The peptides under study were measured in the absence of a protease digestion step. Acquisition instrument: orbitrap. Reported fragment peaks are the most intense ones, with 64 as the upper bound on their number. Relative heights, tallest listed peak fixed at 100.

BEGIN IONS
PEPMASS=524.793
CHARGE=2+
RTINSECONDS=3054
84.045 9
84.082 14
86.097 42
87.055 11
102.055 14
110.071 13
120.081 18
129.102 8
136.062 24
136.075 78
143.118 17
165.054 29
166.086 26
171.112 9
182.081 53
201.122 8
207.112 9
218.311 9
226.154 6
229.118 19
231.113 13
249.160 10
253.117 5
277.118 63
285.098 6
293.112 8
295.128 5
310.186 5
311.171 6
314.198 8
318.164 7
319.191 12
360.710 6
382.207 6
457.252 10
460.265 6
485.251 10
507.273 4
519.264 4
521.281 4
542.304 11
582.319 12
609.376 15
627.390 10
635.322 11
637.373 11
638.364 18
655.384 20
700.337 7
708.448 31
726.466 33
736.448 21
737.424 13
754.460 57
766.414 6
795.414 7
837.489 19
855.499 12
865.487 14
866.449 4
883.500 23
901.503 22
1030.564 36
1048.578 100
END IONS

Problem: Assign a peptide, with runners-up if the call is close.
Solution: EQRKIVEF - 99%

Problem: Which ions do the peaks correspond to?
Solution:
Imm-E-H2O 84.045
Imm-K-NH3 84.082
Imm-L/I 86.097
a1 102.055
Imm-F 120.081
y1 166.086
y2-H2O 277.118
y2 295.128
b5-H2O++ 319.191
y7++ 460.265
y4 507.273
b4 542.304
a5 627.390
b5-H2O 637.373
b5-NH3 638.364
b5 655.384
b6-H2O 736.448
b6-NH3 737.424
b6 754.460
a7 855.499
b7-H2O 865.487
b7 883.500
prec 1048.578

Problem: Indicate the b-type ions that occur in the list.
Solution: b4, b5, b6 and b7.